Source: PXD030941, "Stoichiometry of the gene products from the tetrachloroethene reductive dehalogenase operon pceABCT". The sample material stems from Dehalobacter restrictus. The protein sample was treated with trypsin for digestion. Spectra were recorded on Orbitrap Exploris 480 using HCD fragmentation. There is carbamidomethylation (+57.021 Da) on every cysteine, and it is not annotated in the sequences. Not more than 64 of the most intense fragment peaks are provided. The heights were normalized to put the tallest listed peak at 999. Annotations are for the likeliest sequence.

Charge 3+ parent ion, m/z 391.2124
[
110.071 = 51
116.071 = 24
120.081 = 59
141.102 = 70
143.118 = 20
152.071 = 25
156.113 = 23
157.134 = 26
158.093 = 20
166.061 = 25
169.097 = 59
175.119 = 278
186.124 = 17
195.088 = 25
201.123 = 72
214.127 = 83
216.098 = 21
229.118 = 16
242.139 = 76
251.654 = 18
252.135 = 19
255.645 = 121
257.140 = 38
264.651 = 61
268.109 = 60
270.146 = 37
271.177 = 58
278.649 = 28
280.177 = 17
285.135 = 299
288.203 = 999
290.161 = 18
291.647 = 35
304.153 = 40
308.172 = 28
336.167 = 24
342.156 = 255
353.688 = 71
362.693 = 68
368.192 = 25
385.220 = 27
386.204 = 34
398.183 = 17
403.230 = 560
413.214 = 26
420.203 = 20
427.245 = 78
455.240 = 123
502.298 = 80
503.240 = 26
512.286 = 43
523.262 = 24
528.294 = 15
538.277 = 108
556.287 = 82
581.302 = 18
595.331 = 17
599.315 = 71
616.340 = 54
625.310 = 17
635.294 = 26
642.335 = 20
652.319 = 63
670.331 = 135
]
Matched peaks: 175.119 -> y1 +R, 288.203 -> y2 +I, 403.230 -> y3 +D, 502.298 -> y4 +V, 251.654 -> y4++, 616.340 -> y5 +N, 285.135 -> b2 +FH, 342.156 -> b3 +G, 455.240 -> b4 +L, 556.287 -> b5 +T, 278.649 -> b5++, 670.331 -> b6 +N, 158.093 -> y1-NH3, 271.177 -> y2-NH3, 385.220 -> y3-H2O, 386.204 -> y3-NH3, 599.315 -> y5-NH3, 538.277 -> b5-H2O, 652.319 -> b6-H2O, 257.140 -> a2, 427.245 -> a4, 528.294 -> a5, 642.335 -> a6, 195.088 -> internal HG, 201.123 -> internal DI-CO, 216.098 -> internal TN, 229.118 -> internal DI, 308.172 -> internal HGL, 110.071 -> imm H, 120.081 -> imm F
Likeliest peptide: FHGLTNVDIR
Estimated confidence: secure, 99%
Bond coverage: 8 of 9 | Organism: Dehalobacter restrictus | Order taken from the database: F1-H2